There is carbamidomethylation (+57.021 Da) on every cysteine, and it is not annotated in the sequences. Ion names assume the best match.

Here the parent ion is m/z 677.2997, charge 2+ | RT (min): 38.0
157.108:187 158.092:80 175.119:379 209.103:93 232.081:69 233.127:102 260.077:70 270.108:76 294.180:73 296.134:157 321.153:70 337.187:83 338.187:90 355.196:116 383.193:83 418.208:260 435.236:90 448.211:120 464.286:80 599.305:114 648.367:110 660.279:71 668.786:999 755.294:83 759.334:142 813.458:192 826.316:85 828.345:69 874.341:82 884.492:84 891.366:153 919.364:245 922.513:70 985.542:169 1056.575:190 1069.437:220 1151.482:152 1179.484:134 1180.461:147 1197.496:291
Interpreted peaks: y1 +R = 175.119 | y2 +Y = 338.187 | y3 +P = 435.236 | y5 +CC = 755.294 | y8 +GWA = 1069.437 | y9 +Q = 1197.496 | b5 = 599.305 | b6 +C = 759.334 | b7 +C = 919.364 | b9 +PY = 1179.484 | y1-H2O = 157.108 | y1-NH3 = 158.092 | y2-NH3 = 321.153 | y3-NH3 = 418.208 | y9-NH3 = 1180.461 | a7 = 891.366 | a9 = 1151.482 | p-NH3++ = 668.786
Peptide: RQGWACCPYR, probability 0.99
Mods: only the fixed ones
Calculated monoisotopic mass: 1352.5866 Da
Error: -1.3 ppm
Intensity explained: 63%
From protein: Progranulin (GRN, P28799)
Protein's organism: Homo sapiens
Measured neutral mass: 1352.585 Da
Stretches of unproven order: G3-A5

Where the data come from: Material from Homo sapiens was analysed. The sample: material: cells; genotype: wild type EGFR; extract: EGFR immunoprecipitate; method: AP-MS, Q Exactive. Peptides were fragmented with HCD.